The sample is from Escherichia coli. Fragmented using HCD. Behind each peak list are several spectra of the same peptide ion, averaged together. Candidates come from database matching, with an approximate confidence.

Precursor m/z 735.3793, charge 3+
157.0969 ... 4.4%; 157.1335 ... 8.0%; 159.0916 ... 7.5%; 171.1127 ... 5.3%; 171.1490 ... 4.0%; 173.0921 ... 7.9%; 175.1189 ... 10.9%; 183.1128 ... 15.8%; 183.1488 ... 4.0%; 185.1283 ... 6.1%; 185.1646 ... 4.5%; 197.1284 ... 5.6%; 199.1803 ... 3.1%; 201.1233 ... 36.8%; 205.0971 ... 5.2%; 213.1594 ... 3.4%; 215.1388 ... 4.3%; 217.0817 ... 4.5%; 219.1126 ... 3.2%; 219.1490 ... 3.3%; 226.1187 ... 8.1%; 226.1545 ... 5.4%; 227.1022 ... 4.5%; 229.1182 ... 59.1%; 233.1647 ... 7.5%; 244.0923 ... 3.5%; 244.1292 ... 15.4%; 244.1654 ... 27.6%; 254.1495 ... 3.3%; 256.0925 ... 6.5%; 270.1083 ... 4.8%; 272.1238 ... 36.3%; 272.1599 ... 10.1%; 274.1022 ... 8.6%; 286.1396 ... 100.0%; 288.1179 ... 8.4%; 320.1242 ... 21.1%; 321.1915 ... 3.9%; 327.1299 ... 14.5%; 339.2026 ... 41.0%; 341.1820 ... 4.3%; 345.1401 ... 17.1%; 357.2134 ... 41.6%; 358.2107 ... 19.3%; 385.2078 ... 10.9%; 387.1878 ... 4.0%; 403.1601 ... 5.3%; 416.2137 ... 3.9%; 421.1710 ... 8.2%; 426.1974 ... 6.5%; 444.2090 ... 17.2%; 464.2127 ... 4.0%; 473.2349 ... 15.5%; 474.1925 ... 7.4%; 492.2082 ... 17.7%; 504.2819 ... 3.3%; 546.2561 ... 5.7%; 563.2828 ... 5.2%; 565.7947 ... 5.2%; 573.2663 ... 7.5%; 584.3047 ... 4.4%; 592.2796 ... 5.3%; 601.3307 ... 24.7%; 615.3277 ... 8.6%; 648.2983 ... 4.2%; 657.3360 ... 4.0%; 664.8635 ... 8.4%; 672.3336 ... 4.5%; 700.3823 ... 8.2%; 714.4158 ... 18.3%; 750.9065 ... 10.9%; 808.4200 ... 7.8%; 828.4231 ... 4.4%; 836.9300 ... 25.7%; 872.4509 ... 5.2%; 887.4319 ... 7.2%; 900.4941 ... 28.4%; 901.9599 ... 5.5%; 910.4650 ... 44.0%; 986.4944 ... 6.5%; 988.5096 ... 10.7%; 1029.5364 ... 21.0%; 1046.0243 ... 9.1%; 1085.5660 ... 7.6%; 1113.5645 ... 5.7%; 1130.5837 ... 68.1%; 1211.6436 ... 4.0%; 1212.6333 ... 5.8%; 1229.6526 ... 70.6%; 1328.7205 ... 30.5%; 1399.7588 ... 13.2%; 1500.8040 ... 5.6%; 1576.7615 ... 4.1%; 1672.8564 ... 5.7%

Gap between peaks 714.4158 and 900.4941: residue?
Here the gap is 186.0783, a match for tryptophan (W) with its residue mass of 186.0793.

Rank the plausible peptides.
IDGVFGDTAVVTEWLKDNPK
Chance of being right: 0.99
Next best: none in contention

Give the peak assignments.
[(157.0969, "int(GV)"), (159.0916, "immonium W"), (171.1127, "int(AV)"), (173.0921, "int(TA)"), (201.1233, "a2"), (205.0971, "int(FG)"), (217.0817, "int(DT)"), (226.1545, "y2-H2O"), (229.1182, "b2"), (244.1292, "int(KD)"), (244.1654, "y2"), (254.1495, "int(TAV-H2O)"), (256.0925, "int(GDT-H2O)"), (270.1083, "int(DTA-H2O)"), (272.1238, "int(DGV)"), (272.1599, "int(TAV)"), (274.1022, "int(GDT)"), (286.1396, "b3"), (288.1179, "int(DTA)"), (320.1242, "int(FGD)"), (327.1299, "int(DNP)"), (341.1820, "y3-NH3"), (345.1401, "int(GDTA)"), (357.2134, "a4"), (358.2107, "y3"), (385.2078, "b4"), (387.1878, "int(DTAV)"), (421.1710, "int(FGDT)"), (473.2349, "y4"), (565.7947, "y9 2+"), (584.3047, "y5-NH3"), (601.3307, "y5"), (615.3277, "y10 2+"), (664.8635, "y11 2+"), (700.3823, "y12 2+"), (714.4158, "y6"), (750.9065, "y13 2+"), (808.4200, "y14 2+"), (828.4231, "y15-NH3 2+"), (836.9300, "y15 2+"), (900.4941, "y7"), (901.9599, "y16-NH3 2+"), (910.4650, "y16 2+"), (988.5096, "y18 2+"), (1029.5364, "y8"), (1046.0243, "y19 2+"), (1113.5645, "y9-NH3"), (1130.5837, "y9"), (1211.6436, "y10-H2O"), (1212.6333, "y10-NH3"), (1229.6526, "y10"), (1328.7205, "y11"), (1399.7588, "y12"), (1500.8040, "y13"), (1672.8564, "y15")]

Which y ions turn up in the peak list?
y2, y3, y4, y5, y6, y7, y8, y9, y10, y11, y12, y13, y14, y15, y16, y18 and y19.

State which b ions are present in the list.
b2, b3 and b4.